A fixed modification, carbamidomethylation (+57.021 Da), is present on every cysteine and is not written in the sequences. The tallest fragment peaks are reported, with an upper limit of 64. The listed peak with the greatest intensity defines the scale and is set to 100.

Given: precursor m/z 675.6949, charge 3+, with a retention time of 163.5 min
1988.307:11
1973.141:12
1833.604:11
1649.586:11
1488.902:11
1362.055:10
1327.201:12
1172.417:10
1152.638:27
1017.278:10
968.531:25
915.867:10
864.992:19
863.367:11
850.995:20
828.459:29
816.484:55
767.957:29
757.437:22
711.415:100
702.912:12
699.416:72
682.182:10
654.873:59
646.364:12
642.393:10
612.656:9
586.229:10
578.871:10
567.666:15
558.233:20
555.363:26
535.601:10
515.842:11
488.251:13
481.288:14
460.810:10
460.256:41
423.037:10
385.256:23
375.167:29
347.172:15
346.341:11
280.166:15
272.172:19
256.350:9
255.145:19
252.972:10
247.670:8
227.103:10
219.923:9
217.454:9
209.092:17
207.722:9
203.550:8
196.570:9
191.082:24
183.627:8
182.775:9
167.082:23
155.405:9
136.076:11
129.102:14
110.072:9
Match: EPS[Phospho]PILRPNLEGSGLLPR
Reliability: strong, 90%
Not ruled out: none close
Mods: phosphorylation on S3 | Elemental formula: C86H146N25O29P | Monoisotopic mass: 2024.0456 Da | Precursor error: +8.5 ppm | Matched intensity: 48% | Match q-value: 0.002
Annotation:
b2-H2O: 209.092
b2: 227.103
y2-NH3: 255.145
y2: 272.172
y3: 385.256
LRPN internal: 481.288
y5: 555.363
b5-H2O: 586.229
y6: 642.393
y12-NH3++: 646.364
y12++: 654.873
y7: 699.416
y13++: 711.415
y14++: 767.957
y15++: 816.484
y8: 828.459
y16-H3PO4++: 850.995
y11: 1152.638

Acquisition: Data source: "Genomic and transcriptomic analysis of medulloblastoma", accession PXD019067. Taxon: Mus musculus. The study asks how loss of the nuclear-envelope phosphatase CTDNEP1 drives MYC-amplified medulloblastoma. Label-free phosphoproteomics compared primary cerebellar neural progenitor cells from Ctdnep1 conditional knockout mice with control mice to find candidate CTDNEP1 substrates. Experimental condition: material: cerebellar neural progenitor cells (primary culture); extract: phosphopeptides. Cleaved with trypsin. Source instrument: LTQ Orbitrap Elite.